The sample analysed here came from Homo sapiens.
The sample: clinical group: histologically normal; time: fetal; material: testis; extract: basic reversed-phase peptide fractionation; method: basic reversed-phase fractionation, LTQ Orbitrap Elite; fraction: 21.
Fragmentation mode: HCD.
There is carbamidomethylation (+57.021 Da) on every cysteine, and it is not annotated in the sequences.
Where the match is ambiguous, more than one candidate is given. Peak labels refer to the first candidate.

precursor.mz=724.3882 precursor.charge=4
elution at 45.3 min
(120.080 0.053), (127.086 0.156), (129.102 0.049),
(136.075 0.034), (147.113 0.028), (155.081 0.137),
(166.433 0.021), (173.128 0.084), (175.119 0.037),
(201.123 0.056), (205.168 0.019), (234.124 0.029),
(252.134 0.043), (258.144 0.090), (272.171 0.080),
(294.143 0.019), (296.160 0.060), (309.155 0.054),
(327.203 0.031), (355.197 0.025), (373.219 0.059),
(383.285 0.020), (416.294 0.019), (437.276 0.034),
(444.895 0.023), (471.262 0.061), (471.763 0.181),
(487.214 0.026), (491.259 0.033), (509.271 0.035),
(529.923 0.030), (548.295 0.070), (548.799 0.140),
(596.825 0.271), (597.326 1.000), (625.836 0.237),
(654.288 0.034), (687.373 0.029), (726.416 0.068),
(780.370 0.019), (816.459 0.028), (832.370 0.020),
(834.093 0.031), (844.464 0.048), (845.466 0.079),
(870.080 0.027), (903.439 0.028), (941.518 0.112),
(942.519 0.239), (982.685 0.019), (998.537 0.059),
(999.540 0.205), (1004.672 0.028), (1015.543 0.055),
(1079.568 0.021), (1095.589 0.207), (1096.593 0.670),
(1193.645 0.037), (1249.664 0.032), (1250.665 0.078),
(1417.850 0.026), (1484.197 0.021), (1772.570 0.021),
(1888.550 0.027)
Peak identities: 175.119 y1, 272.171 y2, 373.219 y3, 844.464 y7, 941.518 y8, 471.262 y8++, 998.537 y9, 1095.589 y10, 548.295 y10++, 596.825 y11++, 1249.664 y12, 491.259 y9-NH3++, 120.080 Imm-F
Candidates, best first:
1. GKLQM(+15.99)WVDVFPKSLGPPGPPFNITPR	strong
Modified residues: oxidation on M5 | Elemental formula: C136H208N34O34S | Monoisotopic mass: 2893.5313 Da | Error: -2.6 ppm | Backbone bonds with an ion: 9 of 25 | Organism: Homo sapiens